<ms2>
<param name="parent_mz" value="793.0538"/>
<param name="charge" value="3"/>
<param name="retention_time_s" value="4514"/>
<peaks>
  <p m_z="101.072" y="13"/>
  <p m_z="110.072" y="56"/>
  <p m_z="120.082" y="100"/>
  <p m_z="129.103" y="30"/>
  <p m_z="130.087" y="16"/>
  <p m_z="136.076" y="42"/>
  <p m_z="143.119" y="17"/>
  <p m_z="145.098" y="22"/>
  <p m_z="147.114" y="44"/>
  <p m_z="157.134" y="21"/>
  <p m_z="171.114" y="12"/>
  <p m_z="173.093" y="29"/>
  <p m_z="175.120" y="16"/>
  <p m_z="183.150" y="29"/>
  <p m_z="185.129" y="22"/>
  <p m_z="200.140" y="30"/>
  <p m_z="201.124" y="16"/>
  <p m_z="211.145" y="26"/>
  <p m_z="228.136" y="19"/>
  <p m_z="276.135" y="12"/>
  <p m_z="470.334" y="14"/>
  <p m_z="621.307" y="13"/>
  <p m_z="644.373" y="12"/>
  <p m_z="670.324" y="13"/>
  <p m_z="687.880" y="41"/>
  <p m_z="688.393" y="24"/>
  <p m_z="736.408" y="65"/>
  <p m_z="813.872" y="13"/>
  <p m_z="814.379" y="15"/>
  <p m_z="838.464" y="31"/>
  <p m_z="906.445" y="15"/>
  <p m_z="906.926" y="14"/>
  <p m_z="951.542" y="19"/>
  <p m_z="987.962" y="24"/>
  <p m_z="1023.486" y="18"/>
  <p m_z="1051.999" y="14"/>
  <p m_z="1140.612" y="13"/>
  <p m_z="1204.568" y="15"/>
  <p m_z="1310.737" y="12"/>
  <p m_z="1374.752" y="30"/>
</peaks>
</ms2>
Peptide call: LAFAYLEDLHSEFDEQHGKK, probability 90%
Mods: none
Chemical formula: C108H157N27O34
Monoisotopic mass: 2376.1386 Da
Explained intensity: 44%
Backbone bonds with an ion: 7 of 19
Protein: Vesicle-trafficking protein SEC22b (SEC22B, O75396)
Protein positions: 83-102
Organism: Homo sapiens
Ion assignments:
101.072: immonium Q
110.072: immonium H
120.082: immonium F
129.103: y1-18
130.087: y1-17
136.076: immonium Y
147.114: y1
157.134: a2
185.129: b2
906.445: y15^2+
987.962: y16^2+
1023.486: b17^2+
1051.999: b18^2+
1204.568: y10

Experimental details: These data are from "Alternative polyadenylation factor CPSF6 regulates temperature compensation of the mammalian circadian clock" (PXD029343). Organism: Homo sapiens. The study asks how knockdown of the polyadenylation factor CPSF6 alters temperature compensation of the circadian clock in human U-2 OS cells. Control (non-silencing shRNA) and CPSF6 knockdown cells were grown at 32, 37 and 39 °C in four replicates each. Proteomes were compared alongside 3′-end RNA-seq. Recorded for this sample: strain: U-2 OS; material: cells. The protein sample was treated with trypsin for digestion. Note that the data were acquired on Q Exactive HF with HCD fragmentation.